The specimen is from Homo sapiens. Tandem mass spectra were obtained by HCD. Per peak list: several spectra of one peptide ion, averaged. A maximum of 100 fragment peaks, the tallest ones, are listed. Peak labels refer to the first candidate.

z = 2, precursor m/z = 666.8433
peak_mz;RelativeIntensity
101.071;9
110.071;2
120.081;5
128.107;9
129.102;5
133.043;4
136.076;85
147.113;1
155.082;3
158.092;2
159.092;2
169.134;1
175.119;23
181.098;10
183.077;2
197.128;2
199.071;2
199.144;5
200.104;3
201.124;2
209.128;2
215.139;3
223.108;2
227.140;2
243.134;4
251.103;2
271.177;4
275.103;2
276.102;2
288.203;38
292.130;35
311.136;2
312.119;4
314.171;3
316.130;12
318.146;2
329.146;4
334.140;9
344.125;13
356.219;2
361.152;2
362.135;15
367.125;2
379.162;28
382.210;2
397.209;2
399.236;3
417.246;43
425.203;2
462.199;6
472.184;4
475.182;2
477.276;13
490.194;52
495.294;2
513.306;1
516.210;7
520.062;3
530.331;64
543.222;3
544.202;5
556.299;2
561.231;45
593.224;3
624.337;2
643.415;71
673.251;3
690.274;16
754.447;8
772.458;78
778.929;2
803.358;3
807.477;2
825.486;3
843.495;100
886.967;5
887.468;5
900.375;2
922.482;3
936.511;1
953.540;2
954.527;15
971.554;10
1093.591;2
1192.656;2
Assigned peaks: y1 +R (175.119); y2 +L (288.203); y3 +E (417.246); y4 +I (530.331); y5 +I (643.415); y6 +E (772.458); y7 +A (843.495); y8 +Q (971.554); b2 +Q(pyro)S (199.071); b3 +Y (362.135); b4 +Q (490.194); b5 +A (561.231); b6 +E (690.274); b7 +I (803.358); y1-NH3 (158.092); y2-NH3 (271.177); y3-H2O (399.236); y4-NH3 (513.306); y6-H2O (754.447); y7-H2O (825.486); y8-H2O (953.540); y8-NH3 (954.527); y8-H2O^2+ (477.276); b3-H2O (344.125); b4-H2O (472.184); b5-H2O (543.222); b5-NH3 (544.202); b6-NH3 (673.251); a3 (334.140); a4 (462.199); QA internal (200.104); EI-CO internal (215.139); SY-CO internal (223.108); EI internal (243.134); SY internal (251.103); YQ internal (292.130); QAE-H2O internal (311.136); AEI internal (314.171); QAE internal (329.146); EII internal (356.219); SYQ-H2O internal (361.152); SYQ internal (379.162); Q immonium (101.071); Y immonium (136.076)
Top hit: Q(pyro)SYQAEIIELR
P(correct): 99%
Elemental formula: C59H93N15O20
Share of listed intensity explained: 87%
Order not shown by the fragments: Q1-S2